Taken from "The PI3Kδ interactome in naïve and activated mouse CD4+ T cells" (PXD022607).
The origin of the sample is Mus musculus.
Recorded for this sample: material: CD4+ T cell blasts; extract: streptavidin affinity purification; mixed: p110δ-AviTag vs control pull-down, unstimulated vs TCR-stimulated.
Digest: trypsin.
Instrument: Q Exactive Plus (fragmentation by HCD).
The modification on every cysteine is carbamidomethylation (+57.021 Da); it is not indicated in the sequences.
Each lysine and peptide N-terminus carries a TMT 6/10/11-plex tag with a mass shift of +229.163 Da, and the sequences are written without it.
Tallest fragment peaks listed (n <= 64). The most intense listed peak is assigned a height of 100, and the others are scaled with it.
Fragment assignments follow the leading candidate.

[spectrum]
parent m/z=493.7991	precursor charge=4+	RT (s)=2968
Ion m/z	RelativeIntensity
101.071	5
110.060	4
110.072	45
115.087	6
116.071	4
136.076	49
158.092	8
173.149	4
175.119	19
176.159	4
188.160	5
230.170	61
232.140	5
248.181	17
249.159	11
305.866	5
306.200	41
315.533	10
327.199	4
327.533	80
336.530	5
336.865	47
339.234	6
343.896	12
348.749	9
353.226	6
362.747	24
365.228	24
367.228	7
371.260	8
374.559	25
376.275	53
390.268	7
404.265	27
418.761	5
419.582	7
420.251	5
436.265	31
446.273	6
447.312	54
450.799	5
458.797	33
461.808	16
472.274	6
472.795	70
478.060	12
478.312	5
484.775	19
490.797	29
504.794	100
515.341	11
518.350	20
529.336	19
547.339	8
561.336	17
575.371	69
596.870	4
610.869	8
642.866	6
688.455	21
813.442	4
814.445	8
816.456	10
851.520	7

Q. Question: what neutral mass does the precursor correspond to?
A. 1971.167 Da, found by subtracting 1.00728 from the m/z and multiplying the difference by 4.

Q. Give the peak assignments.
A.
ion	m/z
imm H	110.072
imm Y	136.076
intact tag	230.170
b4+++	336.865
a1	339.234
b2++	362.747
b1	367.228
b5+++	374.559
y1	376.275
b3++	436.265
y2	447.312
b4++	504.794
y3	518.350
b5++	561.336
y4	575.371
b6++	642.866
y5	688.455
y6	851.520

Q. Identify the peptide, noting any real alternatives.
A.
- HKM(ox)HLYLGAAK 99%

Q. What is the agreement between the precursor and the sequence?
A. Compared with the calculated m/z (493.7997), the error amounts to -1.2 ppm.

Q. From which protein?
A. Acetyl-CoA carboxylase 1 (Acaca, Q5SWU9), residues 1398 to 1408; the same sequence is also encoded elsewhere (other genes: 1).

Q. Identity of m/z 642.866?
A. Ion: b6++. m/z: 642.866. Corresponds to the first 6 residues (HKMHLY), charge 2+.